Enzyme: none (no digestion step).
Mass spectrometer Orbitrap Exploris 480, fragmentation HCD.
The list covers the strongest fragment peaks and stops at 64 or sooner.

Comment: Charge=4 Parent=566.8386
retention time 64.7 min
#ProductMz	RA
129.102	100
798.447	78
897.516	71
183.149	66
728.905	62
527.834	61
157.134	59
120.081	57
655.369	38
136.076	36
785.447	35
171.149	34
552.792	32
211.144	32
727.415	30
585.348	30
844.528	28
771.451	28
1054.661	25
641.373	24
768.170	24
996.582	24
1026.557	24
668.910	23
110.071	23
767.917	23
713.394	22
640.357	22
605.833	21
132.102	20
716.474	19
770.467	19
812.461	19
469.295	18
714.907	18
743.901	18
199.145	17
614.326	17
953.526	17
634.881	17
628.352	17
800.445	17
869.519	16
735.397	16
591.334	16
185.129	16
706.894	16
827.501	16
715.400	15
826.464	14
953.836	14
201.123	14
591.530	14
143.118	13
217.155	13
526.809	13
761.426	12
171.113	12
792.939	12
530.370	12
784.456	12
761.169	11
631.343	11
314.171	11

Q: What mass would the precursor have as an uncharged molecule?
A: 2263.325 Da, i.e. (m/z − 1.00728) × 4.

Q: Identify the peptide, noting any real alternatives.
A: ALSERAVAVVVDPIQSVKGKVV
Estimated probability: 99%

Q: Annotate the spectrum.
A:
* 157.134 = a2
* 185.129 = b2
* 199.145 = y2-18
* 217.155 = y2
* 314.171 = internal-VVD
* 527.834 = y10^2
* 530.370 = y5
* 585.348 = y11^2
* 628.352 = b6
* 634.881 = y12^2
* 716.474 = y7
* 727.415 = b7
* 798.447 = b8
* 827.501 = y8-17
* 844.528 = y8
* 869.519 = a9
* 897.516 = b9
* 996.582 = b10
* 1054.661 = y10

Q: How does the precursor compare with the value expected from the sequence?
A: Referenced to the computed m/z of 566.8389, the error is -0.5 ppm.